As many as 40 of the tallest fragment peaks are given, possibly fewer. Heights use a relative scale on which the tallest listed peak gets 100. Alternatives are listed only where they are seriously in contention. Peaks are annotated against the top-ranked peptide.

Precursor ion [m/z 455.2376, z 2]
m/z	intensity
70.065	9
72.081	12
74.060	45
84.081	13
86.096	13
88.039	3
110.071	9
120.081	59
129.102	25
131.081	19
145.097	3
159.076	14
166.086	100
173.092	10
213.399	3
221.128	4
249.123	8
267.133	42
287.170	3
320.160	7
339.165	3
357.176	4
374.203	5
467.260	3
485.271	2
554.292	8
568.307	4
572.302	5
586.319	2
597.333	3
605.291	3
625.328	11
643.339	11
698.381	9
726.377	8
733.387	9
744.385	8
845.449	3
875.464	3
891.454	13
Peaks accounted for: 166.086 y1, 120.081 imm(F), 74.060 imm(T), 267.133 y2, 131.081 a2, 159.076 b2, 84.081 imm(K-NH3), 625.328 b7-H2O, 643.339 b7, 173.092 internal TA, 70.065 imm(P), 733.387 y7-H2O, 554.292 b6-H2O, 744.385 b8, 726.377 b8-H2O, 249.123 y2-H2O, 320.160 y3-H2O, 374.203 b4, 572.302 b6, 357.176 b4-NH3, 287.170 b3, 605.291 y6-H2O, 145.097 internal TA-CO
Peptide: SAKSPTATF, confident, 99%
Mods: none
Elemental formula: C40H64N10O14
Precursor error: +0.3 ppm
Backbone bonds with an ion: 6 of 8
Protein: Vasculin-like protein 1 (GPBP1L1, Q9HC44)
Residues: 18-26
Taxon: Homo sapiens
Observed mass: 908.461 Da

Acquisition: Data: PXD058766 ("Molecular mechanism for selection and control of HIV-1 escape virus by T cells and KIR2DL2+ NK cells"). The study's record names Homo sapiens and Human immunodeficiency virus 1. The sample: strain: CD4.221-C*12:02; material: B lymphoblastoid cells; treatment: HIV-1 NL4-3 infection; genotype: virus wild type; time: 3 days post infection; extract: HLA class I peptides (W6/32 immunoprecipitation); fraction: odd fraction pool. Digestion enzyme: none used. Data were collected on Q Exactive HF.